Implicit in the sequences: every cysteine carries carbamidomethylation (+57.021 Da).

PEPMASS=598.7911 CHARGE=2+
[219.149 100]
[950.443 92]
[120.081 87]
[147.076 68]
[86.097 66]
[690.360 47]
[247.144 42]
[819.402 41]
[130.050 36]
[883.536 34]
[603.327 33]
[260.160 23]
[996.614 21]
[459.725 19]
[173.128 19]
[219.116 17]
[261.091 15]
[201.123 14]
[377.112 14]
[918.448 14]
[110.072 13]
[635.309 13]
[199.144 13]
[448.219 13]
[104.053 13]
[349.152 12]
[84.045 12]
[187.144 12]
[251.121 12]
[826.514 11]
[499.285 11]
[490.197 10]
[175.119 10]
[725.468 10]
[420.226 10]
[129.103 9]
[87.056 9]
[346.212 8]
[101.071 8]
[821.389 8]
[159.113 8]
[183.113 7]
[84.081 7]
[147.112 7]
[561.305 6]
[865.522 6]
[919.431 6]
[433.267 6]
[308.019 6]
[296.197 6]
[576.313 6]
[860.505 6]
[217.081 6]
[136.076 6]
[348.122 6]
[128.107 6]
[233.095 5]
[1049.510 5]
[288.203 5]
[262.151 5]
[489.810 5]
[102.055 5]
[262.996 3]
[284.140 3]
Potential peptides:
* FVMESPMISR, firm, 99%
Calculated mass: 1195.5730 Da; Error: -4.4 ppm; Intensity explained: 51%; Bonds covered: 7 of 9; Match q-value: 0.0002; Source protein: Cytosolic purine 5'-nucleotidase (NEZAVI_LOCUS1839, A0A9P0GYC1); Location: 444-453; Precursor neutral mass: 1195.568 Da; Order taken from the database: P6-I8
Fragment assignments:
y1 +R	175.119
y2 +S	262.151
y5 +PMI	603.327
y6 +S	690.360
y7 +E	819.402
y8 +M	950.443
y9 +V	1049.510
b2 +FV	247.144
a2	219.149
internal-ES	217.081
internal-ME-CO	233.095
internal-ME	261.091
internal-MES	348.122
Imm-E-H2O	84.045
Imm-L/I	86.097
Imm-E	102.055
Imm-M	104.053
Imm-F	120.081
Likely interfering peptide: VTLGTQPIVLR, 2+, precursor 598.87. Ions: b2 201.123, y2 288.203, y6 725.468, y7 826.514, y8 883.536, y9 996.614

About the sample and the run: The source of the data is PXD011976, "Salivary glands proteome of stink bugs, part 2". The sample originates from Nezara viridula. Sample conditions: material: salivary glands; sex and stage: mature female; extract: soluble protein extract, trypsin digest. enzyme=trypsin. Measured on Q Exactive Plus.